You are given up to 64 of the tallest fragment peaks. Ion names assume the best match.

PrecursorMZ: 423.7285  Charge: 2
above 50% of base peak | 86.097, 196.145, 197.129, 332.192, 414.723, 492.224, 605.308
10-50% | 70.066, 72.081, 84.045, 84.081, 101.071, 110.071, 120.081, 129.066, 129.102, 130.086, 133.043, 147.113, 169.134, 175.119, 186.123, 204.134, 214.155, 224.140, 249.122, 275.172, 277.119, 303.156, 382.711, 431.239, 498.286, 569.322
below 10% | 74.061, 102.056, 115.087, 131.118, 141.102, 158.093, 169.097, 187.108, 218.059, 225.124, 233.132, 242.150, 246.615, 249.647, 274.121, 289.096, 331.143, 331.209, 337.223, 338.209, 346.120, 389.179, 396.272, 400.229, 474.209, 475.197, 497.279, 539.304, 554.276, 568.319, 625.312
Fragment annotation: y1 +K = 147.11; y2 +G = 204.13; y3 +A = 275.17; y4 +G = 332.19; y5 +C[Carbamidomethyl] = 492.22; y5²⁺ = 246.62; y6 +L = 605.31; y6²⁺ = 303.16; b2 +QI = 242.15; y1-H2O = 129.10; y1-NH3 = 130.09; y2-H2O = 186.12; y2-NH3 = 187.11; y5-NH3 = 475.20; b2-H2O = 224.14; b2-NH3 = 225.12; b3-H2O = 337.22; b3-NH3 = 338.21; b5-H2O = 554.28; b6-H2O = 625.31; a1 = 101.07; a2 = 214.16; precursor-H2O²⁺ = 414.72; GA internal = 129.07; C[Carbamidomethyl]G internal = 218.06; LC[Carbamidomethyl] internal = 274.12; C[Carbamidomethyl]GA internal = 289.10; LC[Carbamidomethyl]G internal = 331.14; C[Carbamidomethyl]GAG internal = 346.12; imm Q-NH3 = 84.05; imm K-NH3 = 84.08; imm L/I = 86.10; imm C(cam) = 133.04
Plausible peptides:
#1 QILC[Carbamidomethyl]GAGK 99%
Modified residues: carbamidomethylation on C4; Molecular formula: C35H63N11O11S; Calculated monoisotopic mass: 845.4429 Da; Error: -0.6 ppm; Matched intensity: 62%; Bond coverage: 6 of 7; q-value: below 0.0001; From protein: Pup--protein ligase (pafA, Q0RLT2); Taxon: Frankia alni; Order not fixed by the main ion series: Q1-I2

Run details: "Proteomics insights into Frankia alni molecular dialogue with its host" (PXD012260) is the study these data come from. Source species: Frankia alni ACN14a. Conditions of this sample: strain: ACN14a. Proteolysis was carried out with trypsin. The measurements were made on Q Exactive.